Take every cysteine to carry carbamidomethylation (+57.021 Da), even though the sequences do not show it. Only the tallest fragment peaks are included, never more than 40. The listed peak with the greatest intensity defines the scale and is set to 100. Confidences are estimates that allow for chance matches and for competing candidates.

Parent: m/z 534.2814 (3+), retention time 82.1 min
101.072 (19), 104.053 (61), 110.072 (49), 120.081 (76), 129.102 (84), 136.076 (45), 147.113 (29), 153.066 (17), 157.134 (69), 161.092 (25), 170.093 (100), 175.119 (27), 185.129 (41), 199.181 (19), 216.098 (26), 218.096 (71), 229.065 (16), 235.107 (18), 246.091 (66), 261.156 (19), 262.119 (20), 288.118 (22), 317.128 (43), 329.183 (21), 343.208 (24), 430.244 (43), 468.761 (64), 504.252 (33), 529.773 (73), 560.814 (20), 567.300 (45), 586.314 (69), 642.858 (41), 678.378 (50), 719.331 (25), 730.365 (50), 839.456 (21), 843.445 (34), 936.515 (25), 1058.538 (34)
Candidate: NMALLSQLYHSPAR (99%)
Modifications: none; Formula: C70H113N21O20S; Calculated monoisotopic mass: 1599.8191 Da; Error: +2.0 ppm; Matched intensity: 62%; Cleavages seen: 10 of 13; Protein match: ELAV-like protein 1 (Elavl1, P70372); Precursor neutral mass: 1599.822 Da; Order taken from the database: N1-M2, S6-Q7, P12-A13
What each peak is: 175.119 = y1 +R, 343.208 = y3 +PA, 430.244 = y4 +S, 567.300 = y5 +H, 730.365 = y6 +Y, 843.445 = y7 +L, 1058.538 = y9 +SQ, 529.773 = y9 2+, 586.314 = y10 2+ +L, 642.858 = y11 2+ +L, 678.378 = y12 2+ +A, 246.091 = b2 +NM, 317.128 = b3 +A, 229.065 = b2-NH3, 218.096 = a2, 157.134 = int. AL-CO, 185.129 = int. AL, 216.098 = int. SQ, 329.183 = int. LSQ, 101.072 = immonium Q, 104.053 = immonium M, 110.072 = immonium H, 136.076 = immonium Y

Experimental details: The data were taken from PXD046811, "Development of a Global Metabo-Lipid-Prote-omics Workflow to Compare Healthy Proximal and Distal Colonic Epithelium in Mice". Species of origin: Mus musculus. The sample: genotype: wild type; health: healthy. The protease used was trypsin. Data were collected with HCD fragmentation on Q Exactive HF-X.